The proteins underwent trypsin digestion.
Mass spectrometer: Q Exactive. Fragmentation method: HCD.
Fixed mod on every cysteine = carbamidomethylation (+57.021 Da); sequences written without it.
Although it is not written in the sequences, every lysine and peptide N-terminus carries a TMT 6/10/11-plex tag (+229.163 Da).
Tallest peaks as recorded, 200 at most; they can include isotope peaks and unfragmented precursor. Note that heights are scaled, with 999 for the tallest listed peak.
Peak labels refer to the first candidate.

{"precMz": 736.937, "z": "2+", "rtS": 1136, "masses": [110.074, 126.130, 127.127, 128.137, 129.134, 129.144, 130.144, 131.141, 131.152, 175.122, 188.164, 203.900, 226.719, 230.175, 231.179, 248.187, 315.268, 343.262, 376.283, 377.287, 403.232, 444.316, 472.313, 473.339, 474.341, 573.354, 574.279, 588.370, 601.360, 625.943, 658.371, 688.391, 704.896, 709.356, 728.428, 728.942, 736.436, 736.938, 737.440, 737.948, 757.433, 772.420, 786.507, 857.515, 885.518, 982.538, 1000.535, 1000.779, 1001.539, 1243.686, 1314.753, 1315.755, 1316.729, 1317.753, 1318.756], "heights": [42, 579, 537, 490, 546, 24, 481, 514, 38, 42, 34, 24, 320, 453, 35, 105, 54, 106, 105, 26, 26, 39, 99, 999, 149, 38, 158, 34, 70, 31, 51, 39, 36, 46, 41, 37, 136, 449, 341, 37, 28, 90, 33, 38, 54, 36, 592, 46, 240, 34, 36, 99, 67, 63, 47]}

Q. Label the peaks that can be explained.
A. 376.28 y1 +K | 473.34 y2 +P | 588.37 y3 +D | 343.26 b1 +L | 472.31 b2 +E | 601.36 b3 +E | 658.37 b4 +G | 772.42 b5 +N | 885.52 b6 +L | 1000.54 b7 +D | 982.54 b7-H2O | 315.27 a1 | 444.32 a2 | 573.35 a3 | 857.52 a6 | 728.43 prec-NH3 2+ | 736.94 prec 2+ | 230.18 cleaved tag | 126.13 tag reporter | 127.13 tag reporter | 128.14 tag reporter | 129.13 tag reporter | 129.14 tag reporter | 130.14 tag reporter | 131.14 tag reporter | 131.15 tag reporter | 231.18 cleaved tag isotope | 377.29 y1 isotope | 474.34 y2 isotope | 728.94 prec-NH3 2+ isotope | 737.44 prec 2+ isotope | 737.95 prec 2+ 2nd isotope | 1001.54 b7 isotope

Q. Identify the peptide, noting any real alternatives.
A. LEEGNLDPK, firm

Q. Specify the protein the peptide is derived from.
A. Valine--tRNA ligase, mitochondrial 1 (TWN2, P93736), residues 722 to 730 (not unique: other genes encoding it, 4).

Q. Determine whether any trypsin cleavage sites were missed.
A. No missed sites.

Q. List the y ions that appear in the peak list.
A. y1, y2 and y3.